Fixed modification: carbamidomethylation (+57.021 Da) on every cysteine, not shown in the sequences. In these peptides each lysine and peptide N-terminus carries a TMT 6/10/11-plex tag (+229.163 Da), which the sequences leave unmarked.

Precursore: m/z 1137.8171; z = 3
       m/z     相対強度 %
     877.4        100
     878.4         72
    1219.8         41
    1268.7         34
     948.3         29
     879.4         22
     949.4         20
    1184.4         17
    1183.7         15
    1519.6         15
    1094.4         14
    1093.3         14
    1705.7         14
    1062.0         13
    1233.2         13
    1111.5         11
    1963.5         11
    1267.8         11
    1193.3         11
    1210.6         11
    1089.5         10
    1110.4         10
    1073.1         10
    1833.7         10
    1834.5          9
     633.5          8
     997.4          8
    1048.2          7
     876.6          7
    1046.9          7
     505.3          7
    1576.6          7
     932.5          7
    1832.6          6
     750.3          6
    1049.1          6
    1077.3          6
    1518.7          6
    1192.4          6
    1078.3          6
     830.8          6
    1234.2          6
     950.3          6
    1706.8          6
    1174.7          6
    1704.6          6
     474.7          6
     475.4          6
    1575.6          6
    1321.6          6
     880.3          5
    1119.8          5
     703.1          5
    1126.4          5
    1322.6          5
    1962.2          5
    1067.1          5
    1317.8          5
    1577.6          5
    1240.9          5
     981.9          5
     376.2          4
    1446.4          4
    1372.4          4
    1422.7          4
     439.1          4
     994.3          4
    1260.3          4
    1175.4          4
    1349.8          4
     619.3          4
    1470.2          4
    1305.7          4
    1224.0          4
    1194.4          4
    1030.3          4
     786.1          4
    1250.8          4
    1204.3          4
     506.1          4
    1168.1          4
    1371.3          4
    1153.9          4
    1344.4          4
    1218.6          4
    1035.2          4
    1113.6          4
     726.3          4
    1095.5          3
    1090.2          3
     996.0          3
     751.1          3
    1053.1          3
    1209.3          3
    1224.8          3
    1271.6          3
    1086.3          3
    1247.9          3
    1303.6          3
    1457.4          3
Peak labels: [(376.2, "y(1)"), (505.3, "y(2)"), (619.3, "b(3)"), (633.5, "y(3)"), (750.3, "b(4)"), (751.1, "b(4) isotope"), (877.4, "y(5)"), (878.4, "y(5) isotope"), (932.5, "b(14)-98^2+"), (948.3, "y(6)"), (949.4, "y(6) isotope"), (994.3, "b(6)"), (1077.3, "y(7)"), (1093.3, "b(7)"), (1110.4, "b(16)^2+"), (1168.1, "b(17)^2+"), (1183.7, "b(18)-98^2+"), (1192.4, "y(8)"), (1209.3, "y(18)^2+"), (1267.8, "b(19)^2+ or b(20)-98^2+"), (1321.6, "y(9)"), (1322.6, "y(9) isotope"), (1446.4, "b(10)"), (1575.6, "b(11)"), (1704.6, "b(12)"), (1832.6, "b(13)")]
Rank 1: EM[Oxidation]LMEDVGS[Phospho]EEEQEEEDEAPFQEK, 95%
Calculated mass: 3410.4348 Da; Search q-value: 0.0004; From protein: Nuclear ubiquitous casein and cyclin-dependent kinase substrate 1 (NUCKS1, Q9H1E3); Location: 105-128; Protein's organism: Homo sapiens; Measured neutral mass: 3410.429 Da

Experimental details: Sampled organism(s): Homo sapiens. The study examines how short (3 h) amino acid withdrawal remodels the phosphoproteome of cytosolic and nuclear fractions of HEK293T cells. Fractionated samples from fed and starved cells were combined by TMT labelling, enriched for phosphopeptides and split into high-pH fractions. The sample was digested using trypsin. Fragmentation: CID; instrument: Orbitrap Fusion Lumos. The fragment scans are low resolution (about ±0.5 m/z).